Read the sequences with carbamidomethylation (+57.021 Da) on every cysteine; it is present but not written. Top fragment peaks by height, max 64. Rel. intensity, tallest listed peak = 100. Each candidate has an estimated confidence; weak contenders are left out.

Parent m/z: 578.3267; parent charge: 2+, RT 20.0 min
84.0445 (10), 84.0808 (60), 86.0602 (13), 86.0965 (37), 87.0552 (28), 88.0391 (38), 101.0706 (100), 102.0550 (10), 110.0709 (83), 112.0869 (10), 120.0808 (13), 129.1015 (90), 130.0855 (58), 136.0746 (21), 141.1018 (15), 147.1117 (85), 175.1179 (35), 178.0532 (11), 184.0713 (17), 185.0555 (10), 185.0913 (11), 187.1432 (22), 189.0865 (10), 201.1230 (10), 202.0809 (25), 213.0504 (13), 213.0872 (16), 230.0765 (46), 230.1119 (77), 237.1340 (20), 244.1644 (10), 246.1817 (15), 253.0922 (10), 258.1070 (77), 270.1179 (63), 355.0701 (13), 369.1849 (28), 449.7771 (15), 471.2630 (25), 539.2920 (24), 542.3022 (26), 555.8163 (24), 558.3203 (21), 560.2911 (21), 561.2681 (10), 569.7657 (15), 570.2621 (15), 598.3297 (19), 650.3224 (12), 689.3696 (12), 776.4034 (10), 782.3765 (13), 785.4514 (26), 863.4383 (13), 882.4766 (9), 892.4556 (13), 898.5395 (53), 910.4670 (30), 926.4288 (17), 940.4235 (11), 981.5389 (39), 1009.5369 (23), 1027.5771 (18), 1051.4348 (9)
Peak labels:
y1: 147.11
y2: 246.18
y6: 558.32
y8: 785.45
y9: 898.54
y9 2+: 449.78
y10: 1027.58
b3: 258.11
b6: 598.33
b10: 910.47
b11: 1009.54
y1-H2O: 129.10
y1-NH3: 130.09
b10-H2O: 892.46
a2: 101.07
a3: 230.11
a10: 882.48
a11: 981.54
imm E-H2O: 84.04
imm K-NH3: 84.08
imm L/I: 86.10
imm E: 102.06
imm R-NH3: 112.09
Ranking:
- GAELARPGASVK: 0.99
Modified residues: none | Formula: C49H86N16O16 | Calculated monoisotopic mass: 1154.6408 Da | Bond coverage: 6 of 11 | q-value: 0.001 | Order not fixed by the main ion series: G1-A2, A5-R6, P7-S10

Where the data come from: Proteolysis: trypsin. Acquisition: HCD on Q Exactive.